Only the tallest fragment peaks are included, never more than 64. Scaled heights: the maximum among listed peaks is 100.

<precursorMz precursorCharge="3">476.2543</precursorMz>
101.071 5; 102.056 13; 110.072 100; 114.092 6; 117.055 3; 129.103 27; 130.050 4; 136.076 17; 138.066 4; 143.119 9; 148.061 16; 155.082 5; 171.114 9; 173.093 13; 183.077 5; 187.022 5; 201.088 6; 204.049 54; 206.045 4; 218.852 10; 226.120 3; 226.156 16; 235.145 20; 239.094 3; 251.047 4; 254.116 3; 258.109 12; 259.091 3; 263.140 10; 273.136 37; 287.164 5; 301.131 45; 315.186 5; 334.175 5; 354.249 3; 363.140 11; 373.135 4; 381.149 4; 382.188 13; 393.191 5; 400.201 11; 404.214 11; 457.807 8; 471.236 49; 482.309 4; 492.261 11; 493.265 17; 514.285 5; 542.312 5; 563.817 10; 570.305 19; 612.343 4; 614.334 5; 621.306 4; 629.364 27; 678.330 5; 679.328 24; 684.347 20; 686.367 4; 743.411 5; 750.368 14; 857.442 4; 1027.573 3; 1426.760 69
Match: HYVAVNNPKKQE
Assignment confidence: near certain, 99%
Chemical formula: C63H99N19O19 | Theoretical neutral mass: 1425.7365 Da | Cleavages seen: 8 of 11 | Residues whose order the peaks leave open: H1-Y2, P8-K9, K10-Q11
Assigned peaks: 101.071: imm(Q); 102.056: imm(E); 110.072: imm(H); 130.050: y1-H2O; 136.076: imm(Y); 143.119: int(VA-CO); 148.061: y1; 171.114: int(VA); 226.156: int(PK); 235.145: int(YV-CO); 258.109: y2-H2O; 259.091: y2-NH3; 263.140: int(YV); 273.136: a2; 301.131: b2; 315.186: y5^2+; 334.175: int(YVA); 354.249: int(PKK); 382.188: b3-H2O; 400.201: b3; 404.214: y3; 471.236: b4; 482.309: int(PKKQ); 514.285: y9^2+; 542.312: a5; 563.817: y10^2+; 570.305: b5; 612.343: y5-NH3; 629.364: y5; 684.347: b6; 743.411: y6; 857.442: y7; 1027.573: y9

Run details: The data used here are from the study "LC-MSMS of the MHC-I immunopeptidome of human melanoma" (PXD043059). Sample species: Homo sapiens. Experimental condition: extract: MHC class I immunoprecipitated peptides. Data were acquired on peptides that had not been treated with a protease. The mass spectrometer used for acquisition was orbitrap.